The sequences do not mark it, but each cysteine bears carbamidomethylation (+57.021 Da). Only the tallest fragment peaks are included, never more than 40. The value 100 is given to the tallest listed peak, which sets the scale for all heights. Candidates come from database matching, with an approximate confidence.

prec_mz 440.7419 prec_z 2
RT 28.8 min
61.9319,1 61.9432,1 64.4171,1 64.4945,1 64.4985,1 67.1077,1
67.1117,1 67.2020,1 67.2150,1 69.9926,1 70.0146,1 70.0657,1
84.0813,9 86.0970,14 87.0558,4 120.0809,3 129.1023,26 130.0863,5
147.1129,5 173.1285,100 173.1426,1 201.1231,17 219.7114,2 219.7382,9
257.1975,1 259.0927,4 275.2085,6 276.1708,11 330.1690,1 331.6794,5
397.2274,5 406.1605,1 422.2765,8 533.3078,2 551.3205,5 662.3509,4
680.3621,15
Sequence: SLEEFKK
Reliability: confident, 99%
Theoretical neutral mass: 879.4702 Da
Backbone bonds with an ion: 6 of 6
Protein: Superoxide dismutase [Mn], mitochondrial (Sod2, Q00637)
Explained peaks:
- 84.08: imm K-17
- 86.10: imm L/I
- 120.08: imm F
- 129.10: y1-18
- 130.09: y1-17
- 147.11: y1
- 173.13: a2
- 201.12: b2
- 257.20: y2-18
- 259.09: internal EE
- 275.21: y2
- 276.17: internal FK
- 330.17: b3
- 331.68: y5-18(2+)
- 397.23: y6(2+)
- 406.16: internal EEF
- 422.28: y3
- 533.31: y4-18
- 551.32: y4
- 662.35: y5-18
- 680.36: y5

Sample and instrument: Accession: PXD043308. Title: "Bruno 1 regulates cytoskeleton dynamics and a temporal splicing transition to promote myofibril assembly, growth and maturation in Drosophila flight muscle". Taxon: Drosophila melanogaster. Conditions of this sample: material: flight muscle. Protein cleavage by trypsin. Setup: Q Exactive HF, HCD.